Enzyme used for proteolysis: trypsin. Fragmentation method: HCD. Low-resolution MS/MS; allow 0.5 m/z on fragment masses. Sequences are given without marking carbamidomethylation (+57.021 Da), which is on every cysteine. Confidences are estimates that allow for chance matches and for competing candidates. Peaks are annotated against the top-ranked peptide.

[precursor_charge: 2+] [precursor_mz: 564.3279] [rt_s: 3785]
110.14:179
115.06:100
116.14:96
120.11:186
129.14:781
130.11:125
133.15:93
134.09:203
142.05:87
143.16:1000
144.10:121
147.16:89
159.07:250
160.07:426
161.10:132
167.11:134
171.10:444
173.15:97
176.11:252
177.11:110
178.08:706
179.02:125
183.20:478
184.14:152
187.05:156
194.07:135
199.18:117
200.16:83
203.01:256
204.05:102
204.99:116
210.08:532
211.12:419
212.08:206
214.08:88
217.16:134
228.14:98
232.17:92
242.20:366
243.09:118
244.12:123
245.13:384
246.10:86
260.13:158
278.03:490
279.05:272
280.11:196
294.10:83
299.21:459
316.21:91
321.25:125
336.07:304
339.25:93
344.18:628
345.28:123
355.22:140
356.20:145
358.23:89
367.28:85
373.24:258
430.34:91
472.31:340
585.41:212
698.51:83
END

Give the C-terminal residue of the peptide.
Aspartate, written D.

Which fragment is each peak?
134.09 [y1] | 344.18 [y3] | 472.31 [y4] | 585.41 [y5] | 698.51 [y6] | 171.10 [b2] | 299.21 [b3] | 430.34 [b4] | 143.16 [a2]

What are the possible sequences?
AVQMLIKPID [0.99]

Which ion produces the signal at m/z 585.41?
The identity of the m/z 585.41 peak is y5: the last 5 residues (IKPID), charge 1+.

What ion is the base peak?
The signal at m/z 143.16 corresponds to a2, namely the first 2 residues (AV), charge 1+, minus CO.

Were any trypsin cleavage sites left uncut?
Missed cleavages: none.

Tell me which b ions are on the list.
b2, b3 and b4.